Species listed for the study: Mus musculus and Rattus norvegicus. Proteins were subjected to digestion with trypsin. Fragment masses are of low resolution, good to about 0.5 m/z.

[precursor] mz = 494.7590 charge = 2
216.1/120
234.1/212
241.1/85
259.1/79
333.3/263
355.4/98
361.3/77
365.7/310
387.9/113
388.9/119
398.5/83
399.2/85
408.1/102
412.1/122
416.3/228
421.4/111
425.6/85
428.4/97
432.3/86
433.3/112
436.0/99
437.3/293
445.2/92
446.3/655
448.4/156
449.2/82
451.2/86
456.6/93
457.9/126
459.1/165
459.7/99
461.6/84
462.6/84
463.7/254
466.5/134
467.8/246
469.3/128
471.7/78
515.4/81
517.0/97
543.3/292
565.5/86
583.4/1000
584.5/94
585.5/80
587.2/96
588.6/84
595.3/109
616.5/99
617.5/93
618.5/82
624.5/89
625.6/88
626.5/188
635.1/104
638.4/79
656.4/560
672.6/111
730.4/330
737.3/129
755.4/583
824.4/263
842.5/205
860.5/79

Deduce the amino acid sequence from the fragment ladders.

The precursor is at m/z 494.7590, its charge is 2+, and its neutral mass is 987.503 Da.

Take water plus a proton (19.018) as the start and read the y series from the C-terminus:
y2 234.1: +215.1 = perhaps K/Q + S, or N + T (order unknown)
y3 333.3: +99.2 = V
y4 446.3: +113.0 = L/I
y5 583.4: +137.1 = H
y6 730.4: +147.0 = F
What is left from the last y ion to MH+: 258.1 = a mass that would fit E + E

Here is the b series, read from the N-terminus and starting from a proton (1.007):
b2 259.1: +258.1 = a mass that would fit E + E
b4 543.3: +284.2 = perhaps F + H, or H + M(+15.99), or K/Q + R (order unknown)
b5 656.4: +113.1 = L/I
b6 755.4: +99.0 = V
b7 842.5: +87.1 = S
Final b -> MH+ less water: 128.0 = K/Q

From these steps alone: (258.1 Da)FHLVS(K/Q). Any L could be I.

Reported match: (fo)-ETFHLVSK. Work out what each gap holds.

Gap 258.1 -> (fo)-ET (258.085)
Peptide mass: 987.503 Da (calculated).

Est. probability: 0.85
Explained peaks: 583.4 y5, 446.3 y4, 755.4 b6, 656.4 b5, 730.4 y6, 365.7 y6^2, 543.3 b4, 333.3 y3, 824.4 b7-H2O, 416.3 y7^2, 234.1 y2, 842.5 b7, 428.4 y4-H2O, 584.5 y5 isotope, 241.1 b2-H2O, 259.1 b2, 638.4 b5-H2O